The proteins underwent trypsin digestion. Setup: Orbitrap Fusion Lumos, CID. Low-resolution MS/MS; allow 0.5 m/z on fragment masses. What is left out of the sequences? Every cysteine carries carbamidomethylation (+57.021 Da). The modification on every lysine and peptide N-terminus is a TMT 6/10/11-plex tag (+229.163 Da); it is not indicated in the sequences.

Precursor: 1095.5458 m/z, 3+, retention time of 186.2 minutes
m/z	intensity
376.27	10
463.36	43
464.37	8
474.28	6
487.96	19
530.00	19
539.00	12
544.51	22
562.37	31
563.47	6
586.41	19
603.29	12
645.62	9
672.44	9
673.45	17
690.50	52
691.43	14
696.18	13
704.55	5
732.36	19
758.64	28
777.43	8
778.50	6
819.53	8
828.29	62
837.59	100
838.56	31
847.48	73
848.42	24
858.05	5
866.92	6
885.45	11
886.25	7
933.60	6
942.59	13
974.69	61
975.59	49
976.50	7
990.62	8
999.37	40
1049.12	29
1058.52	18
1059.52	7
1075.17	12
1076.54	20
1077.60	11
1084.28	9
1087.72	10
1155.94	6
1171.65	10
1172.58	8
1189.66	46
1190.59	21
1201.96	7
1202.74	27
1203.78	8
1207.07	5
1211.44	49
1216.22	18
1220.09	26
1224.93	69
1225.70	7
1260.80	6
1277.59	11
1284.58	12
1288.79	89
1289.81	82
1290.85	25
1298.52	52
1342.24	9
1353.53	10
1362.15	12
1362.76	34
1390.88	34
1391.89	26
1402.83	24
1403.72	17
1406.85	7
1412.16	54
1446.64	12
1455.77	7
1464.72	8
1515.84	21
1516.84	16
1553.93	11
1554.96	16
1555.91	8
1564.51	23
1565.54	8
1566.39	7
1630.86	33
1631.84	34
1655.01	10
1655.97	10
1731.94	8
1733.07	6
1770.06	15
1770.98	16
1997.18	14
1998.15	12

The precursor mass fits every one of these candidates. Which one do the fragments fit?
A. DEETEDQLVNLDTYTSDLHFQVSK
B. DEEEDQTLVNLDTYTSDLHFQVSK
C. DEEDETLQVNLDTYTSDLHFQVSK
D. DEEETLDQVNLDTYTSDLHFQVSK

Chosen: B (DEEEDQTLVNLDTYTSDLHFQVSK). Matches among the b and y ions: 37 for A, 39 for B, 37 for C and 36 for D.

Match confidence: confident
Peak annotations: {"376.27": "y1 +K", "463.36": "y2 +S", "562.37": "y3 +V", "690.50": "y4 +Q", "837.59": "y5 +F", "974.69": "y6 +H", "487.96": "y6++", "1087.72": "y7 +L", "1202.74": "y8 +D", "1289.81": "y9 +S", "645.62": "y9++", "1390.88": "y10 +T", "696.18": "y10++", "1553.93": "y11 +Y", "777.43": "y11++", "1655.01": "y12 +T", "828.29": "y12++", "1770.06": "y13 +D", "885.45": "y13++", "1997.18": "y15 +NL", "999.37": "y15++", "1220.09": "y19++", "1277.59": "y20++ +D", "474.28": "b2 +DE", "603.29": "b3 +E", "732.36": "b4 +E", "847.48": "b5 +D", "1076.54": "b7 +QT", "539.00": "b7++", "1189.66": "b8 +L", "1288.79": "b9 +V", "1515.84": "b11 +NL", "758.64": "b11++", "1630.86": "b12 +D", "1731.94": "b13 +T", "1224.93": "b19++", "1298.52": "b20++ +F", "1362.15": "b21++ +Q", "1412.16": "b22++ +V", "672.44": "y4-H2O", "673.45": "y4-NH3", "1058.52": "b7-H2O", "1171.65": "b8-H2O", "1260.80": "a9", "544.51": "y3-H2O or y7++", "1402.83": "b10 or b22-H2O++", "464.37": "y2 M+1", "563.47": "y3 M+1", "691.43": "y4 M+1", "838.56": "y5 M+1", "848.42": "b5 M+1", "1077.60": "b7 M+1", "1190.59": "b8 M+1", "1203.78": "y8 M+1", "1290.85": "y9 M+1", "1391.89": "y10 M+1", "1516.84": "b11 M+1", "1631.84": "b12 M+1", "1655.97": "y12 M+1", "1733.07": "b13 M+1", "1770.98": "y13 M+1", "1998.15": "y15 M+1"}